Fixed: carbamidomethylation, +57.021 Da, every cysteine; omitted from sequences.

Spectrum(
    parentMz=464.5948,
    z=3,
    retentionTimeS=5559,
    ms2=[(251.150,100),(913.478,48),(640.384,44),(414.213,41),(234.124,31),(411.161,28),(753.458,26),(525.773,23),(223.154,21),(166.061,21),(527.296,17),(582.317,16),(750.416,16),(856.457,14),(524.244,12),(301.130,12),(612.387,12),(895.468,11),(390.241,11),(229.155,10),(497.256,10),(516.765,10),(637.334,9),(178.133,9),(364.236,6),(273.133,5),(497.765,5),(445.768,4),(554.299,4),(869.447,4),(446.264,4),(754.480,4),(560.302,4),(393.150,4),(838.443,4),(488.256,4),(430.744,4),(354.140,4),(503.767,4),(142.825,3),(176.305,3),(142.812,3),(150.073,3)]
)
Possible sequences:
#1 LHYLLLHTDGPL (confident)
PTMs: none
Chemical formula: C66H102N16O17
Precursor error: +1.2 ppm
Intensity explained: 57%
Cleavages seen: 7 of 11
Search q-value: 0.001
Source protein: Sestrin-2 (SESN2, P58004)
Protein positions: 96-107
Termini: one end was not made by the enzyme
Order not shown by the fragments: L1-H2, T8-G10, P11-L12
What each peak is:
229.155  y2
251.150  b2
414.213  b3
527.296  b4
640.384  b5
753.458  b6
445.768  b7²⁺
582.317  b10²⁺
223.154  a2
612.387  a5
273.133  int HY-CO
301.130  int HY
354.140  int HTD
364.236  int LLH
390.241  int YLL
411.161  int HTDG

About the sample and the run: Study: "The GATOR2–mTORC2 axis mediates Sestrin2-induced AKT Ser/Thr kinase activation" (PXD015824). The sample was obtained from Homo sapiens. The sample: strain: HepG2; material: cell lysate; extract: anti-Flag pull-down; time: 24 h after adenovirus. The digestion used trypsin. Precursors were fragmented using HCD; instrument: Orbitrap Fusion.